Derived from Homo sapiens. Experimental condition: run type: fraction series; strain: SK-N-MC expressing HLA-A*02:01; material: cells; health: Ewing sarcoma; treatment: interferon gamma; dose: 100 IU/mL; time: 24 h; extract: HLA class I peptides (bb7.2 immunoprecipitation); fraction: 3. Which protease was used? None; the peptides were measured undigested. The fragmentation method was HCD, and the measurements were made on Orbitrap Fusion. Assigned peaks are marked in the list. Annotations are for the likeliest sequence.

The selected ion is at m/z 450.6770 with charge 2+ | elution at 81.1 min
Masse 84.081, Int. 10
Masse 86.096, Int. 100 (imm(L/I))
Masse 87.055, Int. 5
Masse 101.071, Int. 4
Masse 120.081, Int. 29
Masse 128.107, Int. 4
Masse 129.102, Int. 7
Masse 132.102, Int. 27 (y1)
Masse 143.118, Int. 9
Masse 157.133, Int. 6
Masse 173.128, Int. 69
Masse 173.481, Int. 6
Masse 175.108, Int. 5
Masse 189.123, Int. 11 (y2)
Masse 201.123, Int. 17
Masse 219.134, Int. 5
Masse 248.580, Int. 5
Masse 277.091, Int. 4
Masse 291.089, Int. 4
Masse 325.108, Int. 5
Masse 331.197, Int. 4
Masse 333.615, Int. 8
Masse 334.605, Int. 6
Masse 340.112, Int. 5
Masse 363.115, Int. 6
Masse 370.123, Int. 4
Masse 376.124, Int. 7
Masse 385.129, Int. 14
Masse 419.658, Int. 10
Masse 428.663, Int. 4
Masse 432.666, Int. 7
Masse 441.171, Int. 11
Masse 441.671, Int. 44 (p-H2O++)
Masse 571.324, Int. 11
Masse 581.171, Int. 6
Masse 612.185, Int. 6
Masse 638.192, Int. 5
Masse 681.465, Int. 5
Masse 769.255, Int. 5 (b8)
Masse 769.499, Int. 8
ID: ASCSEM[Oxidation]SGL
Confidence in the match: probable
Calculated monoisotopic mass: 899.3365 Da
Error: +3.3 ppm
Explained intensity: 37%
Cleavages seen: 2 of 8
Species: Homo sapiens
Neutral mass: 899.339 Da
Residues the ladder does not order: A1-S7